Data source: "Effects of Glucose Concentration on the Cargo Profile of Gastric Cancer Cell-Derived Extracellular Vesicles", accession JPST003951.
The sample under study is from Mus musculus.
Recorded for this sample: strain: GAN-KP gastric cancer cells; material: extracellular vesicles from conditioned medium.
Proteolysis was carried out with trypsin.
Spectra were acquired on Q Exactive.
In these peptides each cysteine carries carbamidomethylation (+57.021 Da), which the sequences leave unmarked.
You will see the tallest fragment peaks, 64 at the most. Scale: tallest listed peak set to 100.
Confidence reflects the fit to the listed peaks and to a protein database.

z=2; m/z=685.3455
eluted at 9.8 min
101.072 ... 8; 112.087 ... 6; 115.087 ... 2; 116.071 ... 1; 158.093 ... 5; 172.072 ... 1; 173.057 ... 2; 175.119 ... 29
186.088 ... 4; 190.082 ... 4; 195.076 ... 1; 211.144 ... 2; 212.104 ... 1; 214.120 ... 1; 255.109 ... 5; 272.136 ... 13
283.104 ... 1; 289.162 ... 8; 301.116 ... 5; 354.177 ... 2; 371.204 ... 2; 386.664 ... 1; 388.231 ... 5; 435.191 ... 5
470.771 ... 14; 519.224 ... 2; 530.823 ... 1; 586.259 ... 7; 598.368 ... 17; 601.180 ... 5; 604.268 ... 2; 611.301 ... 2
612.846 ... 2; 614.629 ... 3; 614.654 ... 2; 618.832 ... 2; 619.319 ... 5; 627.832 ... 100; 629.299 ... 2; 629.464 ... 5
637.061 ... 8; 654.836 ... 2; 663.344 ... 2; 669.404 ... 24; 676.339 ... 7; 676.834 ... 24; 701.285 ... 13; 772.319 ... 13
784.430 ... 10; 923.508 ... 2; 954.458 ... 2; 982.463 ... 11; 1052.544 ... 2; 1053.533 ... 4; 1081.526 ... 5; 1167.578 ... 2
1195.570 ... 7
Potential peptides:
* DGQERDAPIVNR: 0.99
Modifications: none | Theoretical neutral mass: 1368.6746 Da | Explained intensity: 87% | Taxon: Mus musculus | Residues the ladder does not order: none
Assignments:
627.832,y11++
175.119,y1
669.404,y6
676.834,precursor-NH3++
598.368,y5
470.771,y8++
272.136,y2-NH3
701.285,b6
772.319,b7
982.463,b9
784.430,y7
101.072,immonium Q
289.162,y2
676.339,precursor-H2O++
586.259,b5
1195.570,b11
112.087,immonium R-NH3
1081.526,b10
301.116,b3
619.319,y11-NH3++
435.191,b8++
388.231,y3
158.093,y1-NH3
1053.533,a10
186.088,internal-GQ
371.204,y3-NH3
1052.544,y9-NH3
923.508,y8-NH3
173.057,b2
954.458,a9
1167.578,a11
211.144,internal-PI
618.832,y11-H2O++
386.664,b7++
283.104,b3-H2O
214.120,internal-VN